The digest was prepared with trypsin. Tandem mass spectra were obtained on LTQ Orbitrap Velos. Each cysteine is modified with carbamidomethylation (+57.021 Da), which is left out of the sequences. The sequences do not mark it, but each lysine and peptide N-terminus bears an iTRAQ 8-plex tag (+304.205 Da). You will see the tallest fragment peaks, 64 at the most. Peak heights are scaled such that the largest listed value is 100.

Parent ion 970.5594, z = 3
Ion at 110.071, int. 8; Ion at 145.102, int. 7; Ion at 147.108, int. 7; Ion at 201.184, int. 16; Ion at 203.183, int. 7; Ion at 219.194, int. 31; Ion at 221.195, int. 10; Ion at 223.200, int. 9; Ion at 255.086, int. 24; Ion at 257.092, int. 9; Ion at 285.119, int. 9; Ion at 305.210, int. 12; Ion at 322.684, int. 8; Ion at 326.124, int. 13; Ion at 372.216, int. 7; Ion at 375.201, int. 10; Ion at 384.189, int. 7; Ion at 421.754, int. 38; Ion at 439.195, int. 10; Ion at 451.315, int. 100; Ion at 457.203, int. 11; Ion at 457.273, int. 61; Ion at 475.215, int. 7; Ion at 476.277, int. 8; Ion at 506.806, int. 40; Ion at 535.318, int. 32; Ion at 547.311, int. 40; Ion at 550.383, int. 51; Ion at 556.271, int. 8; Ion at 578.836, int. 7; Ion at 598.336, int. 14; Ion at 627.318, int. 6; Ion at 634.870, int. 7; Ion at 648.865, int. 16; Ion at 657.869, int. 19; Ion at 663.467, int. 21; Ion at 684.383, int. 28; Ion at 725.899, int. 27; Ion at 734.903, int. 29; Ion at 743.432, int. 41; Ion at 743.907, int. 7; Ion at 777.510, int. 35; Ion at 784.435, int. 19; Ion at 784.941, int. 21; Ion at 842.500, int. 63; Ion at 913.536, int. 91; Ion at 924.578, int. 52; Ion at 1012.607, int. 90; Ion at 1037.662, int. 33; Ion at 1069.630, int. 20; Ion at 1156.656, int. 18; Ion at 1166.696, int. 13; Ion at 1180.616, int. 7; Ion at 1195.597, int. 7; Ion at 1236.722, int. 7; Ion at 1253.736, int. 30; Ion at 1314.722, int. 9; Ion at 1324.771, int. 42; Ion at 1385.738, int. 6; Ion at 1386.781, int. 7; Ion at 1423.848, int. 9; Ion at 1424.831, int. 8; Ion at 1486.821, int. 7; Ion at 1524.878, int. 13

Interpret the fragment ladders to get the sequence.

A neutral mass of 2908.656 Da follows from the precursor at m/z 970.5594 with charge 3+.

y series, C-terminal residue first, counted from water plus a proton (19.018):
y1 451.315: +432.297 = K(+304.21)
y2 550.383: +99.068 = V
y3 663.467: +113.084 = L/I
y4 777.510: +114.043 = N
y5 924.578: +147.068 = F
y6 1037.662: +113.084 = L/I
y7 1166.696: +129.034 = E
y8 1253.736: +87.040 = S
y9 1324.771: +71.035 = A
y10 1423.848: +99.077 = V
y11 1524.878: +101.030 = T
Going from the last y ion to the whole peptide (MH+): 1384.79 = unidentified residues

The b series goes from the N-terminus, and its starting value is a proton (1.007):
b2 476.277: +475.270 = tentatively G + N, after taking off the terminal +304.21, order unknown
b3 547.311: +71.034 = A
b5 743.432: +196.121 = tentatively P + V, order unknown
b6 842.500: +99.068 = V
b7 913.536: +71.036 = A
b8 1012.607: +99.071 = V
b9 1069.630: +57.023 = G
b10 1156.656: +87.026 = S
b12 1314.722: +158.066 = tentatively A + S, or G + T, order unknown
b14 1486.821: +172.099 = tentatively A + T, order unknown

Joining the ladders at b 1314.722 and y 1524.878: 71.07 = A

Putting the steps together: (475.270 Da)A(196.121 Da)VAVGS(158.066 Da)ATVASELFNLVK. This is not a full sequence. Leu and Ile weigh the same, so both are written L.

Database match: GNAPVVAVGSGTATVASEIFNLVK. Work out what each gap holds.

[iTRAQ8plex]-GN accounts for the 475.270 gap (calc. 475.270).
PV accounts for the 196.121 gap (calc. 196.121).
GT accounts for the 158.066 gap (calc. 158.069).
The peptide's calculated mass is 2908.648 Da.

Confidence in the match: very strong
Peak identities: y1 +K at 451.32; y2 +V at 550.38; y3 +L at 663.47; y4 +N at 777.51; y5 +F at 924.58; y6 +I at 1037.66; y7 +E at 1166.70; y8 +S at 1253.74; y9 +A at 1324.77; y10 +V at 1423.85; y11 +T at 1524.88; b2 +GN at 476.28; b3 +A at 547.31; b5 +PV at 743.43; b6 +V at 842.50; b7 +A at 913.54; b8 +V at 1012.61; b9 +G at 1069.63; b10 +S at 1156.66; b12 +GT at 1314.72; b14 +AT at 1486.82; int. IFN at 375.20; tag ion at 305.21